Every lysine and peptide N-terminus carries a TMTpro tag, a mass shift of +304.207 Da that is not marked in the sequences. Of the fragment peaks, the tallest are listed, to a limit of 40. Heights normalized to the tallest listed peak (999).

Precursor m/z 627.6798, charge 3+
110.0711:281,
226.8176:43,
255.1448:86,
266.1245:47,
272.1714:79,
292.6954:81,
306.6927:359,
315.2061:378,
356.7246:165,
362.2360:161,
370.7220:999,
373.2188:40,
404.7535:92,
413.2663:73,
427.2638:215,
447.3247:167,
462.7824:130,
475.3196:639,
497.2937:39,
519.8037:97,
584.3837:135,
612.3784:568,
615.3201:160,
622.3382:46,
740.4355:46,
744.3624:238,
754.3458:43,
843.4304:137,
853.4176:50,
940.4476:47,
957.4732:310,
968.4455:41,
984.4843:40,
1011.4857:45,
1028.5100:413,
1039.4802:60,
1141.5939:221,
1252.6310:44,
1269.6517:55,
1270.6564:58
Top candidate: GIHQLANVENQTPR - 0.99
Chemical formula: C74[13C]7H134N24[15N]2O25
Bonds covered: 11 of 13
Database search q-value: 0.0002
Neutral mass: 1880.018 Da
Order taken from the database: N10-Q11, P13-R14
Ion assignments: 110.07 imm(H), 255.14 y2-NH3, 266.12 internal HQ, 272.17 y2, 306.69 b3(2+), 362.24 b1, 370.72 b4(2+), 373.22 y3, 427.26 b5(2+), 447.32 a2, 462.78 b6(2+), 475.32 b2, 519.80 b7(2+), 584.38 a3, 612.38 b3, 615.32 y5, 740.44 b4, 744.36 y6, 843.43 y7, 940.45 y8-NH3, 957.47 y8, 1011.49 y9-NH3, 1028.51 y9, 1141.59 y10, 1252.63 y11-NH3, 1269.65 y11, 1270.66 y11+i

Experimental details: Proteins were cut into peptides with trypsin. The measurements were made on Orbitrap Fusion Lumos.